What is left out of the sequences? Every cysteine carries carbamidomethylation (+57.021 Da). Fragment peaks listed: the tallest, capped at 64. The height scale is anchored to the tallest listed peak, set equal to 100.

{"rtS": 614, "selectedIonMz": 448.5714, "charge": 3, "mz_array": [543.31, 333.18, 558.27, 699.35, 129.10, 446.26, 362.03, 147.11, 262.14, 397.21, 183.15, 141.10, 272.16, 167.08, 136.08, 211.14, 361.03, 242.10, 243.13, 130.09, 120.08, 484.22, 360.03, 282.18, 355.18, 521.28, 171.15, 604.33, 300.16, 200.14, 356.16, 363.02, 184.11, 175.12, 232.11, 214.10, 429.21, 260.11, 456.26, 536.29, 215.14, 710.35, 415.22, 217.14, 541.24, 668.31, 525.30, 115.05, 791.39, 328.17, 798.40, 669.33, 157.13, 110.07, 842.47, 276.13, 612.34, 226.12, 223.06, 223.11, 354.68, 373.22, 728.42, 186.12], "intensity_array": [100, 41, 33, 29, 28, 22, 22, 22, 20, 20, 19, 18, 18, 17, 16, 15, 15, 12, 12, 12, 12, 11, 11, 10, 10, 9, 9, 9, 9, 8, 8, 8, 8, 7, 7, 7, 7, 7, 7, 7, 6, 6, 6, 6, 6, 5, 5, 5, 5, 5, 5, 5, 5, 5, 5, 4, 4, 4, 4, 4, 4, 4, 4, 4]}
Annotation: {"129.10": "y1-H2O", "130.09": "y1-NH3", "147.11": "y1", "232.11": "a2", "242.10": "b2-H2O", "260.11": "b2", "262.14": "y2", "272.16": "y5 2+", "282.18": "int PLA", "300.16": "int LEG", "333.18": "y3", "355.18": "b3-H2O", "397.21": "int PLAD", "429.21": "int EGK(+114.04)", "446.26": "y4", "484.22": "b4-H2O", "525.30": "y5-H2O", "541.24": "b5-H2O", "543.31": "y5", "842.47": "y7"}
Top candidate: QMLEGK(+114.04)PLADK
Confidence in the match: 0.99
Modifications: a diglycine remnant of ubiquitin on K6 | Mass error: +0.7 ppm | Intensity explained: 48% | Bonds covered: 7 of 10 | Source protein: ATPase WRNIP1 (Wrnip1, Q91XU0) | Species: Mus musculus | Observed mass: 1342.692 Da | Order not fixed by the main ion series: Q1-M2, L3-E4, G5-K6

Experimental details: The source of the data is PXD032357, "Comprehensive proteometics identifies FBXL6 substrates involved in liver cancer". Source organism: Mus musculus. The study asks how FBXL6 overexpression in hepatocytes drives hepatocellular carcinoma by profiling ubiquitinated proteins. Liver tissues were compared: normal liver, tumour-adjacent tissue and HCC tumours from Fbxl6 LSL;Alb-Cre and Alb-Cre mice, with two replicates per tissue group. Conditions of this sample: material: liver tissue; health: tumour-adjacent tissue. Cleaved with trypsin. Spectra were acquired by HCD fragmentation; the instrument was Orbitrap Fusion.